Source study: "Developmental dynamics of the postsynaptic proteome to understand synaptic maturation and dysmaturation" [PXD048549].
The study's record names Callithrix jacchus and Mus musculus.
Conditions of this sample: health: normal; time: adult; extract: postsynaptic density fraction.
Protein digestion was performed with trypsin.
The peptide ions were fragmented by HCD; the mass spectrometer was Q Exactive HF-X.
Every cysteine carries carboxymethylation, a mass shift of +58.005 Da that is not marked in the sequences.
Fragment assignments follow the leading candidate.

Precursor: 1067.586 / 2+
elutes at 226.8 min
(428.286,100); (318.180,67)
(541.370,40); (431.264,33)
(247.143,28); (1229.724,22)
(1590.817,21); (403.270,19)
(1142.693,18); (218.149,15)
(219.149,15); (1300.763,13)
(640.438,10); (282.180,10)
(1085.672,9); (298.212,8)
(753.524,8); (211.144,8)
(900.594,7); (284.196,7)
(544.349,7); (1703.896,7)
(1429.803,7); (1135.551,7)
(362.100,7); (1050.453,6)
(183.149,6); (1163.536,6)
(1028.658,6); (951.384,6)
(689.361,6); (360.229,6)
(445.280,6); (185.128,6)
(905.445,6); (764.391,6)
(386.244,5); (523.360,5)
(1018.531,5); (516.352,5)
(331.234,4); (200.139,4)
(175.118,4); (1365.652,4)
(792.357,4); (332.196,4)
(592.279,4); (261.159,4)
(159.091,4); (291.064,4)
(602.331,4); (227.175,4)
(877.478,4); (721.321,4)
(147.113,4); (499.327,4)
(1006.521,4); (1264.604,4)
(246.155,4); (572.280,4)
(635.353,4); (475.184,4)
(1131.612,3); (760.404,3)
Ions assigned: 147.11 y1 | 183.15 internal LP-CO | 185.13 internal AL | 200.14 y2-H2O | 211.14 internal LP | 218.15 y2 | 219.15 a2 | 227.18 internal LI | 247.14 b2 | 261.16 internal FL | 282.18 internal PLA | 284.20 internal VAL | 291.06 internal CE | 298.21 internal ALI | 318.18 b3 | 331.23 y3 | 332.20 internal AFL | 360.23 internal FLV | 362.10 internal CEA | 403.27 a4 | 428.29 y4 | 431.26 b4 | 475.18 internal ICEA | 516.35 a5 | 541.37 y5 | 544.35 b5 | 640.44 y6 | 753.52 y7 | 900.59 y8 | 905.45 b8 | 1028.66 y10 | 1085.67 y11 | 1135.55 a12 | 1142.69 y12 | 1163.54 b12 | 1229.72 y13 | 1300.76 y14 | 1429.80 y15 | 1590.82 y16 | 1703.90 y17
Ranked matches:
#1 FVALICEASGGGAFLVLPLAK, probability 99%
PTMs: only the fixed ones; Formula: C100H160N22O27S; Matched intensity: 84%; Backbone bonds with an ion: 19 of 20; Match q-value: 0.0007; Protein: Coronin (CORO1A, U3DJZ2); Precursor neutral mass: 2133.157 Da; Order taken from the database: F1-V2